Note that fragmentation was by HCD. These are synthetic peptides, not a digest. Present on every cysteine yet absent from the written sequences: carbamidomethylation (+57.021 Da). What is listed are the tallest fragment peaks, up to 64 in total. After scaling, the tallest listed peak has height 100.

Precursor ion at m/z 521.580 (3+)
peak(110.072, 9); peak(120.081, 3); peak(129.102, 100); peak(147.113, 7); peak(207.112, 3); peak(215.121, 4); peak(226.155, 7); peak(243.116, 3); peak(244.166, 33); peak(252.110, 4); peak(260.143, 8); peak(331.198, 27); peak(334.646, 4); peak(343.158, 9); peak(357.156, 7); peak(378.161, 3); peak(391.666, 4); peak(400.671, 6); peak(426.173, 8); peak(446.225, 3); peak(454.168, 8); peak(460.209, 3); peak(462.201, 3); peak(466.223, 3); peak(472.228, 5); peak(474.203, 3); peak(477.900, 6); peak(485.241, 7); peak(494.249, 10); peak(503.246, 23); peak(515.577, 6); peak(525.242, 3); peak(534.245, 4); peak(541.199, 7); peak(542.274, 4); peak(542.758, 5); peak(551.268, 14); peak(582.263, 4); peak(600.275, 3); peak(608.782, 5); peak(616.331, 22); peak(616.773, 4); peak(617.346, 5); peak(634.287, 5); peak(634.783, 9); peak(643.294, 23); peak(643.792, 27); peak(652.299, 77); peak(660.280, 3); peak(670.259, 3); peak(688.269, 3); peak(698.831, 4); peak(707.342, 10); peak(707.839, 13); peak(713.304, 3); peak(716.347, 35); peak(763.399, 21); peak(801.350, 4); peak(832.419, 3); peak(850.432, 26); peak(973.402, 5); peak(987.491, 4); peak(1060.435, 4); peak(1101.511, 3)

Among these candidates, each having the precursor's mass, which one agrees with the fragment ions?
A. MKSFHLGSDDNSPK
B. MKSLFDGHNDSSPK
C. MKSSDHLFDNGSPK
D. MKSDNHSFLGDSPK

D
b and y ions that find a matching peak: 10 for A, 9 for B, 9 for C and 21 for D.

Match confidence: firm, 99%
Ion assignments: 110.072 is immonium H | 120.081 is immonium F | 129.102 is y1-18 | 147.113 is y1 | 226.155 is y2-18 | 243.116 is b2-17 | 244.166 is y2 | 252.110 is internal NH | 260.143 is b2 | 331.198 is y3 | 357.156 is b6(2+) | 391.666 is b7-18(2+) | 400.671 is b7(2+) | 446.225 is y4 | 454.168 is internal SDNH | 462.201 is b4 | 474.203 is b8(2+) | 477.900 is y13(3+) | 485.241 is y5-18 | 494.249 is y9(2+) | 503.246 is y5 | 515.577 is prec-18(3+) | 542.758 is y10-17(2+) | 551.268 is y10(2+) | 600.275 is y11-17(2+) | 608.782 is y11(2+) | 616.331 is y6 | 616.773 is b11(2+) | 643.294 is y12-18(2+) | 643.792 is y12-17(2+) | 652.299 is y12(2+) | 707.342 is y13-18(2+) | 707.839 is y13-17(2+) | 713.304 is b6 | 716.347 is y13(2+) | 763.399 is y7 | 832.419 is y8-18 | 850.432 is y8 | 987.491 is y9